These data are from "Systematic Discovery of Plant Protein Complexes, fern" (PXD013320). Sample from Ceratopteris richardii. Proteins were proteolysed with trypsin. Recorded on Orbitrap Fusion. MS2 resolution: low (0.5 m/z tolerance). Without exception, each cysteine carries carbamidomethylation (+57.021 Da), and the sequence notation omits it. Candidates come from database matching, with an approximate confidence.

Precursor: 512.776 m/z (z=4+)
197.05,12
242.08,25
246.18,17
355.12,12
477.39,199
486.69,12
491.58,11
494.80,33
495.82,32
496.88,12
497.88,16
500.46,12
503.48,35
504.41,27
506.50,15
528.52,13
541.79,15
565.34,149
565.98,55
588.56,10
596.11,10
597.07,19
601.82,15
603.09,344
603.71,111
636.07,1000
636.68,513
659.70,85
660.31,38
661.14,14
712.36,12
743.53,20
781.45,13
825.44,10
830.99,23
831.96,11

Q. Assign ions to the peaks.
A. 743.53 (y13++); 565.34 (y15+++ +AH); 603.09 (y16+++ +L); 636.07 (y17+++ +V); 659.70 (y18+++ +A); 242.08 (b3 +AAV); 660.31 (b7); 661.14 (b7 isotope)

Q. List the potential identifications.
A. {"AAVLAHPSFVTVEDIHDVK": "99%"}

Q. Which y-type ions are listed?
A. y13, y15, y16, y17 and y18.

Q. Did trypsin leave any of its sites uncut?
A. The peptide contains none.

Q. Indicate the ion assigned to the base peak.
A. The peak at m/z 636.07 is assigned to y17+++, which represents the last 17 residues (VLAHPSFVTVEDIHDVK), charge 3+.

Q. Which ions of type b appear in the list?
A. b3 and b7.